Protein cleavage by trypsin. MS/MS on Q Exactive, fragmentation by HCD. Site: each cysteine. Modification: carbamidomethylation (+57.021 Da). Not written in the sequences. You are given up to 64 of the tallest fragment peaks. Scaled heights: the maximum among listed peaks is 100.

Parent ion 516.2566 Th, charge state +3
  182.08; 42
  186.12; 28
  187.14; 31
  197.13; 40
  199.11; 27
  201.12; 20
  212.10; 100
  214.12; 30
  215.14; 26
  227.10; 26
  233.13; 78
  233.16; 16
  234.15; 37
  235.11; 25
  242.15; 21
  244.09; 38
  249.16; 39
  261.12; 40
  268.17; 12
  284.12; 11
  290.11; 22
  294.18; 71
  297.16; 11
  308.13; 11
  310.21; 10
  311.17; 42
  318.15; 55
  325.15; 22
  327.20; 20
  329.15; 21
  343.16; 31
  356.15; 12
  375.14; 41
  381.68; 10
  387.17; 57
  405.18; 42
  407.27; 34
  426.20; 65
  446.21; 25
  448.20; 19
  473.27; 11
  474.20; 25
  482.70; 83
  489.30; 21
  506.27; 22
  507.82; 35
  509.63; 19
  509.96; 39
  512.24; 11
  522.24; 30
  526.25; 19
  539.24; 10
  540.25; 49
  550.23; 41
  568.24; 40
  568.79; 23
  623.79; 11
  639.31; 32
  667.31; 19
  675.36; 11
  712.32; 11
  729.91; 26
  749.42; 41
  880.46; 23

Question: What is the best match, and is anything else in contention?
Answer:
1. PYGSYVMENVLFK: very strong, 99%

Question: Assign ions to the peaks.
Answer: 233.13 (a2); 261.12 (b2); 290.11 (internal YGS-H2O); 294.18 (y2); 308.13 (internal YGS); 318.15 (b3); 325.15 (internal ENV-H2O); 327.20 (internal NVL); 343.16 (internal ENV); 375.14 (internal MEN); 387.17 (b4-H2O); 405.18 (b4); 407.27 (y3); 474.20 (internal VMEN); 489.30 (y4-NH3); 540.25 (a5); 550.23 (b5-H2O); 568.24 (b5); 639.31 (a6); 667.31 (b6); 749.42 (y6); 880.46 (y7)

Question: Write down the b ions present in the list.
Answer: b2, b3, b4, b5 and b6.